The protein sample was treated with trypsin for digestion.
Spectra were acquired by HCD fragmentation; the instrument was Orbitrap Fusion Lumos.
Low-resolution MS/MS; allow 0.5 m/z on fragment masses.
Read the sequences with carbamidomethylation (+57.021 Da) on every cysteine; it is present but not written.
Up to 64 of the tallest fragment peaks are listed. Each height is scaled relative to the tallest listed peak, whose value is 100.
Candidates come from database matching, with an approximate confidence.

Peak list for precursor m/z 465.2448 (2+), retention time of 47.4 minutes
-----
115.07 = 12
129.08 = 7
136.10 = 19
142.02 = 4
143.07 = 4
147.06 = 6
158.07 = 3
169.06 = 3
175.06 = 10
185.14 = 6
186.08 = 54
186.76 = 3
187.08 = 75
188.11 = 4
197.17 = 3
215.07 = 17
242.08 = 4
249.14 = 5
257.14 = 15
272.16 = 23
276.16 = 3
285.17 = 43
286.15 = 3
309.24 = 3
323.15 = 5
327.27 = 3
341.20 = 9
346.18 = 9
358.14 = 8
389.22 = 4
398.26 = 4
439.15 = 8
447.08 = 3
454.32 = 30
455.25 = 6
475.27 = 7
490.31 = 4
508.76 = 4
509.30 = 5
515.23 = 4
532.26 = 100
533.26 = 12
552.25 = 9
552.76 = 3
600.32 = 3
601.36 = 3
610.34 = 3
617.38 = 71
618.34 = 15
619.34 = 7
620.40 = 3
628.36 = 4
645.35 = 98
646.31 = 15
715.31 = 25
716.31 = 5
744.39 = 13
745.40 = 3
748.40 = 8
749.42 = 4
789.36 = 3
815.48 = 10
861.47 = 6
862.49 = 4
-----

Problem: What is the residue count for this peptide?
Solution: The peptide is 9 residues long.

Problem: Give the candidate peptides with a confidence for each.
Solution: (+43.01)-AAVLGENGR (85%)

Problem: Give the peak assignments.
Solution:
532.26  y5+
645.35  y6+
186.08  b2+
285.17  b3+
215.07  y2-NH3+
257.14  a3+
646.31  y6+ isotope
744.39  y7+
115.07  b1+
533.26  y5+ isotope
175.06  y1+
815.48  y8+
346.18  y3+
475.27  y4+
323.15  y6++
515.23  y5-NH3+
628.36  y6-NH3+
398.26  b4+
745.40  y7+ isotope